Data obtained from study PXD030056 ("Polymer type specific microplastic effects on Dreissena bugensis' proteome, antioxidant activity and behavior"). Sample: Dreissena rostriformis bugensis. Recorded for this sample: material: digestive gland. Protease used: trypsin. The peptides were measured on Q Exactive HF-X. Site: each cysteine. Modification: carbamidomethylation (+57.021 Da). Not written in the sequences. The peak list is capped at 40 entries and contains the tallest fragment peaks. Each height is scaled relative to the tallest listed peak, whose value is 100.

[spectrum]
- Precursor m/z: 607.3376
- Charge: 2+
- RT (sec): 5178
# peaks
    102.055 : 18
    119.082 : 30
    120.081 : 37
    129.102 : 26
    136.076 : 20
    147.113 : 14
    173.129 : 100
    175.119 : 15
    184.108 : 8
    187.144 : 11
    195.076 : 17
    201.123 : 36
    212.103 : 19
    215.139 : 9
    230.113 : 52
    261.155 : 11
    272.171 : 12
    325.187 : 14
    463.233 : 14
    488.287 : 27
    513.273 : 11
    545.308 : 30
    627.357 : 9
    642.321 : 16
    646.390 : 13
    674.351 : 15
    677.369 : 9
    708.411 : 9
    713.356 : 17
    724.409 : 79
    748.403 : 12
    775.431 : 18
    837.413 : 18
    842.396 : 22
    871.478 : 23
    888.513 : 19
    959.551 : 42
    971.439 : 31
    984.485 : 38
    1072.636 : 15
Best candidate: QTLFPNQLPR (99%)
Modified residues: none
Formula: C55H88N16O15
Monoisotopic mass: 1212.6615 Da
Precursor error: -0.7 ppm
Matched intensity: 28%
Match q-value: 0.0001
Fragment matches: y6 = 724.41; b2 = 230.11; imm(F) = 120.08; y7 = 871.48; b2-18 = 212.10; y1 = 175.12; b3-18 = 325.19; y2 = 272.17; y5 = 627.36
Probably mixed in: RQIDEAEEVATIAMNK (3+), giving y1 = 147.11; y2 = 261.16; y4 = 463.23; b5 = 642.32; y6 = 677.37; b6 = 713.36; y7 = 748.40; b7 = 842.40; b8 = 971.44